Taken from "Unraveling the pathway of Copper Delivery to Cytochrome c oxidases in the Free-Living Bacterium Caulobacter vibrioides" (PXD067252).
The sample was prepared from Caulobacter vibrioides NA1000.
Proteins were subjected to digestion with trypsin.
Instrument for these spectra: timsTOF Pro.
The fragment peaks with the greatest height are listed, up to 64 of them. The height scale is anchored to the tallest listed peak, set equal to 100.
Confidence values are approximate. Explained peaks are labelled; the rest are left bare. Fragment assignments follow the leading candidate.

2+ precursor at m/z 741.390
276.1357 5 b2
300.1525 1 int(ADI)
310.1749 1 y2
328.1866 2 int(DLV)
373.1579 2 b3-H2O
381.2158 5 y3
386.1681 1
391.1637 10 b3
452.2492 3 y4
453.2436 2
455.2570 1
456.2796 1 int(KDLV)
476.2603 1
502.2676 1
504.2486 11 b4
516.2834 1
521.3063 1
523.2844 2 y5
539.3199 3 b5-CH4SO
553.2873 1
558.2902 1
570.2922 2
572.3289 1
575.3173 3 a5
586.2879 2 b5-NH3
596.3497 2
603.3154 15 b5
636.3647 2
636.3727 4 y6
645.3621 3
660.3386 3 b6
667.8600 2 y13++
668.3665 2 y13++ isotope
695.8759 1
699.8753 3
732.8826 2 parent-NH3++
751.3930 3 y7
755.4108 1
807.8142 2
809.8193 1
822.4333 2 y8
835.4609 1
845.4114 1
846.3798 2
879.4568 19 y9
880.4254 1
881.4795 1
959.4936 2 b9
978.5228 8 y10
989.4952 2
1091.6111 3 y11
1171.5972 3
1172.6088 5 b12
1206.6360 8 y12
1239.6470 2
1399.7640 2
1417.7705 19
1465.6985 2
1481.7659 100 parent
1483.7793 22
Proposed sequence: M(+15.99)KDLVGADIAAAYK
Probability: 99%
Modifications: oxidation on M1 | Calculated monoisotopic mass: 1480.7596 Da | Backbone bonds with an ion: 12 of 13 | Protein match: Polyribonucleotide nucleotidyltransferase (pnp, B8GWZ0) | Residues: 245-258 | Species: Caulobacter vibrioides